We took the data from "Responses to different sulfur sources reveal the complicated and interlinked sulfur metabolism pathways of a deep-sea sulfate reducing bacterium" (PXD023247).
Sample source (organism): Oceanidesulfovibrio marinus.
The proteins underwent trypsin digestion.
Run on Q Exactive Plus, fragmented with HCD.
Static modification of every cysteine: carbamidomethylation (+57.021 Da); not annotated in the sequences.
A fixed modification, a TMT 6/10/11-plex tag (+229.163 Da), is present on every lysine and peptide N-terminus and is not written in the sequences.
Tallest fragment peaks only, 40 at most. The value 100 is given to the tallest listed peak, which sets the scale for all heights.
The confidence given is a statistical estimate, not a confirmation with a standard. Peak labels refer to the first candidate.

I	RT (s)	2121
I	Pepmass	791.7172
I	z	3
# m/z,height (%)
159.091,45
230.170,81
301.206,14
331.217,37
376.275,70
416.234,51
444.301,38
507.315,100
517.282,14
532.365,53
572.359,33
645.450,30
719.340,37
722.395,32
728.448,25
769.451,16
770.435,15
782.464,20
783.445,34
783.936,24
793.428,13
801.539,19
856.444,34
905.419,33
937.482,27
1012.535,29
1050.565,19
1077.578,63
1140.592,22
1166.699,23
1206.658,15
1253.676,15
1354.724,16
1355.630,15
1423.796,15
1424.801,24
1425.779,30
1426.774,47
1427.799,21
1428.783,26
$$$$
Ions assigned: {"imm(W)": 159.09, "cleaved tag": 230.17, "b5": 719.34, "y6": 722.40, "y7": 793.43, "b6": 905.42, "y13": 1355.63}
Proposed peptides:
  DSGETWISASGMEAPEHLAR 0.90
Modifications: only the fixed ones | Elemental formula: C98[13C]4H158N27[15N]O35S | Monoisotopic mass: 2372.1270 Da | Precursor error: +1.2 ppm | Cleavages seen: 5 of 19 | Neutral mass: 2372.130 Da